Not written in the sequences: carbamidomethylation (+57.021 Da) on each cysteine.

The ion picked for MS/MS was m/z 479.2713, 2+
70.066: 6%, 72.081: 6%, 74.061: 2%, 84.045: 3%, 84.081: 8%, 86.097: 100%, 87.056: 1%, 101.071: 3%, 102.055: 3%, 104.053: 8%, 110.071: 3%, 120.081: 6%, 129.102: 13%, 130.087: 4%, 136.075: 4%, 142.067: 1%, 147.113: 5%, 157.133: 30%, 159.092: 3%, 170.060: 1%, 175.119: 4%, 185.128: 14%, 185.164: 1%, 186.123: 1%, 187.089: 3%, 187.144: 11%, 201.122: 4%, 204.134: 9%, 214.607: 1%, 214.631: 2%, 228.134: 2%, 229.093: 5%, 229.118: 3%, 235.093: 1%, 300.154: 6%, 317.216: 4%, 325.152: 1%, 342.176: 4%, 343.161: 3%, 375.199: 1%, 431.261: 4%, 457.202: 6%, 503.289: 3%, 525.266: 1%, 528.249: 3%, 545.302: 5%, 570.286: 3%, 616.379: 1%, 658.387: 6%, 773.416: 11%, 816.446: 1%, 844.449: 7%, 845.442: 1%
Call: LADLNNIGK
Confidence: very strong, 99%
Lower-ranked matches: n/a
Mods: none
Elemental formula: C41H72N12O14
Monoisotopic mass: 956.5291 Da
Precursor mass error: -1.1 ppm
Backbone bonds with an ion: 8 of 8
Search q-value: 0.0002
Protein: Cytosol aminopeptidase (DPMN_167154, A0A9D4IYI9)
Species: Dreissena polymorpha
Observed mass: 956.528 Da
Order not fixed by the main ion series: none
Ion assignments:
- 84.081: immonium K-NH3
- 86.097: immonium L/I
- 87.056: immonium N
- 129.102: y1-H2O
- 130.087: y1-NH3
- 147.113: y1
- 157.133: a2
- 185.128: b2
- 186.123: y2-H2O
- 201.122: internal-DL-CO
- 204.134: y2
- 228.134: internal-LN
- 229.093: internal-NN
- 229.118: internal-DL
- 300.154: b3
- 317.216: y3
- 342.176: internal-LNN
- 343.161: internal-DLN
- 431.261: y4
- 457.202: internal-DLNN
- 545.302: y5
- 658.387: y6
- 773.416: y7
- 844.449: y8

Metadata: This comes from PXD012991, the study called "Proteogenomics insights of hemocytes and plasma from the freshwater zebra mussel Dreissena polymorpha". Organism: Dreissena polymorpha. Protease used: trypsin. Note that the instrument was Q Exactive.